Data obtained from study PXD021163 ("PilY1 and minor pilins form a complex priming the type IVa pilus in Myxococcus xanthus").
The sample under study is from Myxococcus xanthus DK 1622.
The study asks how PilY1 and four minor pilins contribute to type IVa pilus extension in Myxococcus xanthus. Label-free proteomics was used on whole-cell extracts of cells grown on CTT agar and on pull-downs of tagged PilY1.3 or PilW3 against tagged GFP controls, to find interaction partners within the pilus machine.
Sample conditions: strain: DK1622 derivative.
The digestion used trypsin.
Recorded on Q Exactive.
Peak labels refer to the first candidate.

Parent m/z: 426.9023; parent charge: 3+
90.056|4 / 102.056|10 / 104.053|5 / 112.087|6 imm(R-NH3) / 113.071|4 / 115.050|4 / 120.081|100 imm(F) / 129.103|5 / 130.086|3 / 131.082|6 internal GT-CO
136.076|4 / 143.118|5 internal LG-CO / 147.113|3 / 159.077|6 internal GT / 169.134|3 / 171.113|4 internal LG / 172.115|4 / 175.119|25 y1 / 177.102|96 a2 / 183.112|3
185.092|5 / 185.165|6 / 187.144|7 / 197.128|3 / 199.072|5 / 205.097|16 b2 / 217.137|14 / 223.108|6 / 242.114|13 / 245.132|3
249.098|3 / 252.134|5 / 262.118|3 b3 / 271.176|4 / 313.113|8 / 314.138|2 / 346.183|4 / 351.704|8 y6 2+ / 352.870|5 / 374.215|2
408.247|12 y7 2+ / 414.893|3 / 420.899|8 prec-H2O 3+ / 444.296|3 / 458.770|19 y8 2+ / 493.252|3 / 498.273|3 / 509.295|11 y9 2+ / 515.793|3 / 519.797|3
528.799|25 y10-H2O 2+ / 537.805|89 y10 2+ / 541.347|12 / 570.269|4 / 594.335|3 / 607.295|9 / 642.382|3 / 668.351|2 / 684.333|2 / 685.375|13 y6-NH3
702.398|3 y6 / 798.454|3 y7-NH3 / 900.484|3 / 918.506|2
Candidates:
1. GFGTTLGNSLRR, near certain
Modified residues: none | Molecular formula: C54H91N19O17 | Error: +0.8 ppm | Bonds covered: 6 of 11 | Protein match: DNA-directed RNA polymerase subunit alpha (rpoA, Q1D748) | Location: 41-52 | Taxon: Myxococcus xanthus | Neutral mass: 1277.685 Da